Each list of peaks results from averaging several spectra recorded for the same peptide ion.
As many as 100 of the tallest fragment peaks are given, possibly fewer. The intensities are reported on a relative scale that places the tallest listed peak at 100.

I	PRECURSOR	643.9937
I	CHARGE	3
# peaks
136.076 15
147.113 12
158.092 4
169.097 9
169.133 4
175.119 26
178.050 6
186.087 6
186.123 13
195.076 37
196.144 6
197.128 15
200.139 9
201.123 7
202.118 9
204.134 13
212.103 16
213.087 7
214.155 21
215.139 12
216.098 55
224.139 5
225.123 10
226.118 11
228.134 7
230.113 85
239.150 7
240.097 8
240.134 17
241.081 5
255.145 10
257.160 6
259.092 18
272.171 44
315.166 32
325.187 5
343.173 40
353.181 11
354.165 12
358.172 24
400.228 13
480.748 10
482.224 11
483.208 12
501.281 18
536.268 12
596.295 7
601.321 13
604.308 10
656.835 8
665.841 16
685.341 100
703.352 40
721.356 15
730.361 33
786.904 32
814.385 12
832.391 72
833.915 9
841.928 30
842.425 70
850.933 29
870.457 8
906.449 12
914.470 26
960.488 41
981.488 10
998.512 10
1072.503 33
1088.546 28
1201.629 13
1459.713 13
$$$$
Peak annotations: 175.119 (y1 +R); 272.171 (y2 +P); 400.228 (y3 +Q); 501.281 (y4 +T); 703.352 (y5 +W[Oxidation]); 832.391 (y6 +E); 960.488 (y7 +K); 480.748 (y7(2+)); 1088.546 (y8 +Q); 1201.629 (y9 +L); 601.321 (y9(2+)); 665.841 (y10(2+) +E); 1459.713 (y11 +E); 730.361 (y11(2+)); 786.904 (y12(2+) +I); 850.933 (y13(2+) +Q); 230.113 (b2 +TQ); 358.172 (b3 +Q); 842.425 (b7); 158.092 (y1-NH3); 255.145 (y2-NH3); 685.341 (y5-H2O); 343.173 (y5-H2O(2+)); 814.385 (y6-H2O); 536.268 (y8-NH3(2+)); 656.835 (y10-H2O(2+)); 721.356 (y11-H2O(2+)); 841.928 (y13-H2O(2+)); 906.449 (y14-NH3(2+)); 212.103 (b2-H2O); 213.087 (b2-NH3); 202.118 (a2); 226.118 (internal QP); 241.081 (internal EE-H2O); 257.160 (internal QK); 259.092 (internal EE)
Proposed peptide: TQQIEELQKEW[Oxidation]TQPR
Reliability: 99%
Modified residues: oxidation on W11
Backbone bonds with an ion: 13 of 14
Protein's organism: Escherichia coli
Residues the ladder does not order: T1-Q2

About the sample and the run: Sampled organism(s): Escherichia coli. The experiment used HCD for fragmentation.